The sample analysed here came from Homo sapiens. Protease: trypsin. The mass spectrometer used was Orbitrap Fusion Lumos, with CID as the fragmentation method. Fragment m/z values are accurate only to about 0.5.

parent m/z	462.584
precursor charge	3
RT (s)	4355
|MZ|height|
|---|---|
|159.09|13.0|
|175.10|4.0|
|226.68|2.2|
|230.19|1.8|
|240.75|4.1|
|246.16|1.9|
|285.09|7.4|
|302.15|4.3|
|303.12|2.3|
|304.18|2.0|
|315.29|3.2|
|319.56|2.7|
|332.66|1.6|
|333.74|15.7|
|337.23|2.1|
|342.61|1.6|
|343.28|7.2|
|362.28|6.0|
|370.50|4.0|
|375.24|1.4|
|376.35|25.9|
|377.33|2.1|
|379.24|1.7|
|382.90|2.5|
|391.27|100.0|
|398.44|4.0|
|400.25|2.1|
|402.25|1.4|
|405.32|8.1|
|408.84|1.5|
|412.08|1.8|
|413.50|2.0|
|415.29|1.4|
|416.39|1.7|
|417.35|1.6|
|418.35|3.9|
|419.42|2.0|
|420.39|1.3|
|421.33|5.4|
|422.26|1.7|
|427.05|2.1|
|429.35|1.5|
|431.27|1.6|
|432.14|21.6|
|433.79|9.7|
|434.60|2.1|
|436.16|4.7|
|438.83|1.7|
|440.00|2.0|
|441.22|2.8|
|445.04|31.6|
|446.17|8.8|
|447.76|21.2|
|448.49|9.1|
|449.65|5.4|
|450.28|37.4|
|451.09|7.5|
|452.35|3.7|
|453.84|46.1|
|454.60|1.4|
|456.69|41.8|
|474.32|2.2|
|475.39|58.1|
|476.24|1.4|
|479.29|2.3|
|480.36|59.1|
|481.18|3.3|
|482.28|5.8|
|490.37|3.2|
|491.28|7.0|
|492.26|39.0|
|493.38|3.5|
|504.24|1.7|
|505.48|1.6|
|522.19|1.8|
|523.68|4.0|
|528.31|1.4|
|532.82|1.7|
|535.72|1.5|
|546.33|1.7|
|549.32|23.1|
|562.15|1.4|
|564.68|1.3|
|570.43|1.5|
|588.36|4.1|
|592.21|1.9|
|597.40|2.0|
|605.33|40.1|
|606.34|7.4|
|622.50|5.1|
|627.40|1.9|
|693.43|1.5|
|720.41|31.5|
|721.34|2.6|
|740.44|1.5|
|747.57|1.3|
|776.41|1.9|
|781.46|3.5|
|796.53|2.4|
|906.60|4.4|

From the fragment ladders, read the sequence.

The precursor at m/z 462.584, charge 3+, has a neutral mass of 1384.730 Da.

y series, read from the C-terminus, beginning at water plus a proton (19.018):
y1 175.10: +156.08 = R
y3 405.32: +230.22 = possibly D + D, or E + T, or M + V
y4 492.26: +86.94 = S
y5 605.33: +113.07 = L/I
y6 720.41: +115.08 = D
y7 906.60: +186.19 = W
Mass difference, last y ion to MH+: 479.14 = possibly H + L/I, or S + Y, after taking off the terminal +229.16

b ladder (N-terminus first), start = proton (1.007):
b1 343.28: +342.27 = L/I with the terminal +229.16
b2 480.36: +137.08 = H
b4 781.46: +301.10 = possibly D + W

Result: [TMT6plex]-LHWDLS<230.22>R, incomplete where a mass is shown. L = Leu or Ile.

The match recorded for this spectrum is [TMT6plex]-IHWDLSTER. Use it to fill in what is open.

The gap of 230.22 is TE, calculated 230.090.
Its calculated mass is 1384.730 Da, and the precursor gives 1384.730.

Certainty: very high
Matched peaks:
y1: 175.10
y3: 405.32
y4: 492.26
y5: 605.33
y6: 720.41
y7: 906.60
y7^2: 453.84
b1: 343.28
b2: 480.36
b3^2: 333.74
b4: 781.46
b4^2: 391.27
b5^2: 447.76
b6^2: 491.28
y5-NH3: 588.36
a1: 315.29
a2: 452.35
precursor-H2O^3: 456.69
immonium W: 159.09
b2 isotope: 481.18
y4 isotope: 493.38
y6 isotope: 721.34